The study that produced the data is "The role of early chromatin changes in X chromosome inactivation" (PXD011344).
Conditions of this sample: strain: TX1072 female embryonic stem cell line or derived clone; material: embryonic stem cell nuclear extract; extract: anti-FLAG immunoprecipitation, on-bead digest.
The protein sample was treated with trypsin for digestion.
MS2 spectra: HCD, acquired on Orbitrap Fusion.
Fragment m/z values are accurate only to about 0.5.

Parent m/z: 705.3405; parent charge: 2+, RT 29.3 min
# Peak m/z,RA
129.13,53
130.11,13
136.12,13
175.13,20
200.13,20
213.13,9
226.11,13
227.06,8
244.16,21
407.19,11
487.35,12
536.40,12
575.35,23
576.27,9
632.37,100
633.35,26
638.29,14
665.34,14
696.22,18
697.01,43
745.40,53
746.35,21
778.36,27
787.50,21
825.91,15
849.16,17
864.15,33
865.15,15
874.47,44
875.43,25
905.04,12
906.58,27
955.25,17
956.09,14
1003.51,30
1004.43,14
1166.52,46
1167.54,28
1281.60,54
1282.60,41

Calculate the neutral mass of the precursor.
1408.666 Da. Working: subtract the proton mass 1.00728 from the m/z, then multiply by 2.

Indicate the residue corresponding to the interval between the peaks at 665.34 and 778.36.
The residue mass of leucine or isoleucine (L/I) is 113.08, which matches the gap of 113.02.

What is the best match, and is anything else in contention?
KDYEEIGPSICR
Probability correct: 0.99

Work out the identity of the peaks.
y6+ = 632.37; y11+ = 1281.60; y7+ = 745.40; y10+ = 1166.52; y8+ = 874.47; y11+ isotope = 1282.60; y9+ = 1003.51; y10+ isotope = 1167.54; b6+ = 778.36; y6+ isotope = 633.35; y8+ isotope = 875.43; y5+ = 575.35; y7+ isotope = 746.35; b2+ = 244.16; y1+ = 175.13; precursor-H2O++ = 696.22; b5+ = 665.34; y9+ isotope = 1004.43; b2-H2O+ = 226.11; immonium Y = 136.12; b4+ = 536.40; b3+ = 407.19; y5+ isotope = 576.27